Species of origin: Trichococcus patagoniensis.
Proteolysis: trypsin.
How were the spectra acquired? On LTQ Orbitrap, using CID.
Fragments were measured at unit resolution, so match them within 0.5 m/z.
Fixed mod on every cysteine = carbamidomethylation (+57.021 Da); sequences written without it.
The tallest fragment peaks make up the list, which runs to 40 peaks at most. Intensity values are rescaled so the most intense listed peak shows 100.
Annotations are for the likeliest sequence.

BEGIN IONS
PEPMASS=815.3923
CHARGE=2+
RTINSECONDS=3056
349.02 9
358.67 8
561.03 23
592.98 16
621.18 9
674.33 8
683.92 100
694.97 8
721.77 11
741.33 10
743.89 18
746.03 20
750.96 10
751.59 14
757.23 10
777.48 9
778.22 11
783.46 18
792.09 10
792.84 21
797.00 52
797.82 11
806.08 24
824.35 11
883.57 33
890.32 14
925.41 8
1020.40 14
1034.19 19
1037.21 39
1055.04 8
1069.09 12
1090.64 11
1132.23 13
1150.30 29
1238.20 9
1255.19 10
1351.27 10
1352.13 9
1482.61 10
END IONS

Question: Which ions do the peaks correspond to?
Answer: y4 561.03; y7 890.32; y8 1037.21; y9 1150.30; b3 349.02; b5 592.98; b10 1255.19; b11-H2O 1351.27; p-H2O^2+ 806.08; b11-H2O iso1 1352.13

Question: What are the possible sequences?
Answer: FSNMIFESLWNNK, 0.99

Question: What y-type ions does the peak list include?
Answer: y4, y7, y8 and y9.

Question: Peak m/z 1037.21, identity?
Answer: Ion: y8. m/z: 1037.21. Corresponds to the last 8 residues (FESLWNNK), charge 1+.

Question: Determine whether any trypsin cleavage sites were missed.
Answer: No missed sites.

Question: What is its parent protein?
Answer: Glucose-6-phosphate 1-dehydrogenase (zwf, A0A2T5ILC9), residues 194 to 206.